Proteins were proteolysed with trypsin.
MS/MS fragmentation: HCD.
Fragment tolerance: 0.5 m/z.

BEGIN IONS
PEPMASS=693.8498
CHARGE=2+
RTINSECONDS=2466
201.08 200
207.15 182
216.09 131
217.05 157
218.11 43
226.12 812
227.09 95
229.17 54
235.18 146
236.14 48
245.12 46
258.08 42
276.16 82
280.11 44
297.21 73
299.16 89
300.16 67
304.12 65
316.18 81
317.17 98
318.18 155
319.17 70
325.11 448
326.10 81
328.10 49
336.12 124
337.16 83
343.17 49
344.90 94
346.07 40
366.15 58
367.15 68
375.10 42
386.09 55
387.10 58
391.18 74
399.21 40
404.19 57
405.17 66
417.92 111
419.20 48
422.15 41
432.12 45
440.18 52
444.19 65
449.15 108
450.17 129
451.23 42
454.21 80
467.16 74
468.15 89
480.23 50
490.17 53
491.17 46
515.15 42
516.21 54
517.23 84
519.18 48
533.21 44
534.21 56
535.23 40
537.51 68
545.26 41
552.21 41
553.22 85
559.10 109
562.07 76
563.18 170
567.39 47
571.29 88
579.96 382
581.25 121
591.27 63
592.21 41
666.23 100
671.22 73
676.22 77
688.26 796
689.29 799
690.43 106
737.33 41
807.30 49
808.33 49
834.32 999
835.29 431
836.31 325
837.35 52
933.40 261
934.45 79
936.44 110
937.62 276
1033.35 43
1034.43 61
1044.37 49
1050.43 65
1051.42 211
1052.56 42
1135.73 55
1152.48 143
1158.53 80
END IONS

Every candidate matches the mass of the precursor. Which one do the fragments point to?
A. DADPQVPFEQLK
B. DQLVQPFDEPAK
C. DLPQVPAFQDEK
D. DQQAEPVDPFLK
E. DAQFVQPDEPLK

Candidate C. Totals of matched b and y ions: 2 for A, 4 for B, 15 for C, 0 for D and 1 for E.

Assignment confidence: 99%
Peak identities: 276.16 y2+ +EK, 391.18 y3+ +D, 519.18 y4+ +Q, 666.23 y5+ +F, 737.33 y6+ +A, 834.32 y7+ +P, 417.92 y7++, 933.40 y8+ +V, 1158.53 y10+ +PQ, 579.96 y10++, 229.17 b2+ +DL, 454.21 b4+ +PQ, 553.22 b5+ +V, 258.08 y2-H2O+, 201.08 a2+, 835.29 y7+ 13C, 934.45 y8+ 13C